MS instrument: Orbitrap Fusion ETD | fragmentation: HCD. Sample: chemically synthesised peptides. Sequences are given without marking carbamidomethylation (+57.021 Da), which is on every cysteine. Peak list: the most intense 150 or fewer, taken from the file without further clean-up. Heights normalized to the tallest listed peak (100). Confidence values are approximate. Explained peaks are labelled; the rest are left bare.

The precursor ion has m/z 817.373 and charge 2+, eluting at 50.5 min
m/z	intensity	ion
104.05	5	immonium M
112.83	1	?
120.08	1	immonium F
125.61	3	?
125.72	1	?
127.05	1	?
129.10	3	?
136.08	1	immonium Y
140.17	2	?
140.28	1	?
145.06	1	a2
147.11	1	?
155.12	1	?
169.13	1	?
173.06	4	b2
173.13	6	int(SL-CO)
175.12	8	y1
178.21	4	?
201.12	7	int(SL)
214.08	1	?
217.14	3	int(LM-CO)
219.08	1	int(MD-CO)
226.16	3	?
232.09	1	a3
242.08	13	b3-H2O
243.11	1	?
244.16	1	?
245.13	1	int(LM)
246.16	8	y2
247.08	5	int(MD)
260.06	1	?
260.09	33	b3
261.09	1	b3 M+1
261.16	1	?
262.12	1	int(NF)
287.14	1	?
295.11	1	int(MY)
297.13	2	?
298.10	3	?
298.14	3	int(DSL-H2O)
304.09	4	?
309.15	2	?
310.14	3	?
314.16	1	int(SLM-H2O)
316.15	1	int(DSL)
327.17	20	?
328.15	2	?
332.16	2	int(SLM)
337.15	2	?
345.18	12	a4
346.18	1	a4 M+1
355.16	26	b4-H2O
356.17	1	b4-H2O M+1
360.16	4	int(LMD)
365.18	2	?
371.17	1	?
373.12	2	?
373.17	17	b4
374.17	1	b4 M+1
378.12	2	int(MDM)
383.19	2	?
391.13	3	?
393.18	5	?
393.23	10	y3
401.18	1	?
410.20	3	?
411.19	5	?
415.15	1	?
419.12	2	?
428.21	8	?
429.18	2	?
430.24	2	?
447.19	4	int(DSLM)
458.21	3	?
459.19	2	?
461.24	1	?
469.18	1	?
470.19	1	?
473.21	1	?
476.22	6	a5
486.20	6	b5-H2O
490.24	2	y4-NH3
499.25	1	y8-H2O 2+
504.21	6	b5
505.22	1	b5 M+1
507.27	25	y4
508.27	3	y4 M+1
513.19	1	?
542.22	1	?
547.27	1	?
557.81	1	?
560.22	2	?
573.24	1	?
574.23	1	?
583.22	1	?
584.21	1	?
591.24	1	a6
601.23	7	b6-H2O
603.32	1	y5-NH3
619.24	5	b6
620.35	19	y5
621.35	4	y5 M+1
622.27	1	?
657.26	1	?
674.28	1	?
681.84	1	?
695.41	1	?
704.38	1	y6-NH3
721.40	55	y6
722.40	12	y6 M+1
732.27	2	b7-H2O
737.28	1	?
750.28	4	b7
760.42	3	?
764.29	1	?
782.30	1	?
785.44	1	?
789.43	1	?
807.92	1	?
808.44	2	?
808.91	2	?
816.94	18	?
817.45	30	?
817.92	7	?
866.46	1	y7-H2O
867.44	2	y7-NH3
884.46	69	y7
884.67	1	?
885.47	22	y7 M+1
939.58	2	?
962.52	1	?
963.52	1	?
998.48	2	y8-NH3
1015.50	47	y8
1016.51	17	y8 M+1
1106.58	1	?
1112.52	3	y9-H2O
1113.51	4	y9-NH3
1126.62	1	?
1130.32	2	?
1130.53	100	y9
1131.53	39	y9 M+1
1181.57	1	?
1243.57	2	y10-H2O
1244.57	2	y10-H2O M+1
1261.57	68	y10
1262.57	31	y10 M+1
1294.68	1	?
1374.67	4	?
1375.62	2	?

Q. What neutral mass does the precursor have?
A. Subtract 1.00728 from the m/z and multiply the result by 2: 1632.731 Da.

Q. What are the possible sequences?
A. GDSLMDMYTLNFAR, 0.99

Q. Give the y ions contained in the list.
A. y1, y2, y3, y4, y5, y6, y7, y8, y9 and y10.

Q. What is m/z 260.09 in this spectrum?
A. m/z 260.09 is identified as b3, representing the first 3 residues (GDS), charge 1+.

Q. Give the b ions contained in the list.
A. b2, b3, b4, b5, b6 and b7.

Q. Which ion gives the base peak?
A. m/z 1130.53 is labelled y9, which refers to the last 9 residues (DMYTLNFAR), charge 1+.